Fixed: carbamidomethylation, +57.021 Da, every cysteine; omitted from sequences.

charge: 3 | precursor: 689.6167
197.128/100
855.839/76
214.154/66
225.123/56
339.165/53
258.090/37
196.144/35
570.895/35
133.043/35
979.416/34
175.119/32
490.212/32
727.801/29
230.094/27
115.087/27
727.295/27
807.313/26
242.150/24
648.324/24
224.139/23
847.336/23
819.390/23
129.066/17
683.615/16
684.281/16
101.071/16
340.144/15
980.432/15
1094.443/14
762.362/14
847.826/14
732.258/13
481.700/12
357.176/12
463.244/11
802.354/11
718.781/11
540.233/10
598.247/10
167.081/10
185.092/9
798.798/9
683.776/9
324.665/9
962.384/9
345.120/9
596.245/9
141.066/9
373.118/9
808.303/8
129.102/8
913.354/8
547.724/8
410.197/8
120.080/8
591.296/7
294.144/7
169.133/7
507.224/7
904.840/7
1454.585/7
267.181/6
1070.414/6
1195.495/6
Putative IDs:
  QLDPCSGNTDCGNGQCKR (99%)
Modified residues: only the fixed ones
Calculated monoisotopic mass: 2065.8364 Da
Error: -3.9 ppm
Explained intensity: 71%
From protein: EGF-like domain-containing protein (LOC106606371, A0A1S3S0Q1)
Protein's organism: Salmo salar
Observed mass: 2065.828 Da
Residues whose order the peaks leave open: Q1-L2, G7-N8, C16-K17
Peak annotations: a1 101.071, C(cam) immonium 133.043, y1 175.119, a2 214.154, b2-H2O 224.139, b2-NH3 225.123, internal PC-CO 230.094, b2 242.150, internal PC 258.090, y5++ 324.665, b3-H2O 339.165, internal PCS 345.120, b3 357.176, internal DPC 373.118, y7++ 410.197, y3 463.244, y8-NH3++ 481.700, y8++ 490.212, y9++ 547.724, y15+++ 570.895, y4 591.296, b5-H2O 596.245, y10++ 598.247, y5 648.324, precursor-H2O+++ 683.615, y12++ 683.776, y13-NH3++ 718.781, y13++ 727.295, y13++ isotope 727.801, y6 762.362, y14-NH3++ 798.798, y7-NH3 802.354, y14++ 807.313, y7 819.390, y15++ 855.839, y16-NH3++ 904.840, y16++ 913.354, y8-NH3 962.384, y8 979.416, b10-H2O 1070.414, y9 1094.443, y10 1195.495

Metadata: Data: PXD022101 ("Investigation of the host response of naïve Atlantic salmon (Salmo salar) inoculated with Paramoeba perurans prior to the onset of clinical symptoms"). The sample material stems from Salmo salar. Naive Atlantic salmon were challenged with the amoeba Paramoeba perurans, the cause of amoebic gill disease, and gill and serum were sampled from unchallenged controls and at 2, 3, 4, 7, 9, 11 and 14 days post-inoculation (four fish per timepoint). Label-free proteomics compared each timepoint with naive controls to characterise the early host immune response. This deposit holds serum runs only. The sample: material: blood serum. The protease here was trypsin. Instrument: Q Exactive; fragmentation: HCD.